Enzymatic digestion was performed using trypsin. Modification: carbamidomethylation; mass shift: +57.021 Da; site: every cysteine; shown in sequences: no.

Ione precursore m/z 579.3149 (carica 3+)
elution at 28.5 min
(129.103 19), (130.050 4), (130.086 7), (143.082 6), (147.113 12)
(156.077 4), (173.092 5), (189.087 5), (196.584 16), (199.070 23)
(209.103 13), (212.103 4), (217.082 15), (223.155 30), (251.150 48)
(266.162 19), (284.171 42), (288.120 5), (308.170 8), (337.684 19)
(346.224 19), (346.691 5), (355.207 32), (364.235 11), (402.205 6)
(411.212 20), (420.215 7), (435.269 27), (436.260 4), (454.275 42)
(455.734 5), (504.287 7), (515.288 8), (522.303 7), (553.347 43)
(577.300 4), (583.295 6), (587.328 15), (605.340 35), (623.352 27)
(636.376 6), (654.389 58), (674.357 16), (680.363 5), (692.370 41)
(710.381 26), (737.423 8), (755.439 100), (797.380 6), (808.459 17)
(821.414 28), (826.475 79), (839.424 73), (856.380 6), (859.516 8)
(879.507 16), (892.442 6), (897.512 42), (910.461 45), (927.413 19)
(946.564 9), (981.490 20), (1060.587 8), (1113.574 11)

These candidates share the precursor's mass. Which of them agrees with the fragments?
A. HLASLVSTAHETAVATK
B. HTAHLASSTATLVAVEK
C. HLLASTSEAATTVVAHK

The answer is C, HLLASTSEAATTVVAHK. Looking at matched b and y ions, we get 3 for A, 1 for B and 20 for C.

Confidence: very high
Explained peaks: 147.113 y1; 284.171 y2; 355.207 y3; 454.275 y4; 553.347 y5; 654.389 y6; 755.439 y7; 826.475 y8; 897.512 y9; 251.150 b2; 364.235 b3; 435.269 b4; 522.303 b5; 623.352 b6; 710.381 b7; 839.424 b8; 420.215 b8 2+; 910.461 b9; 455.734 b9 2+; 981.490 b10; 129.103 y1-H2O; 130.086 y1-NH3; 266.162 y2-H2O; 636.376 y6-H2O; 737.423 y7-H2O; 808.459 y8-H2O; 879.507 y9-H2O; 346.224 b3-H2O; 504.287 b5-H2O; 605.340 b6-H2O; 692.370 b7-H2O; 346.691 b7-H2O 2+; 821.414 b8-H2O; 411.212 b8-H2O 2+; 892.442 b9-H2O; 583.295 b12-H2O 2+; 223.155 a2; 143.082 int. AA; 173.092 int. AT; 189.087 int. ST; 199.070 int. SE-H2O; 209.103 int. AH; 217.082 int. SE; 288.120 int. SEA; 308.170 int. VAH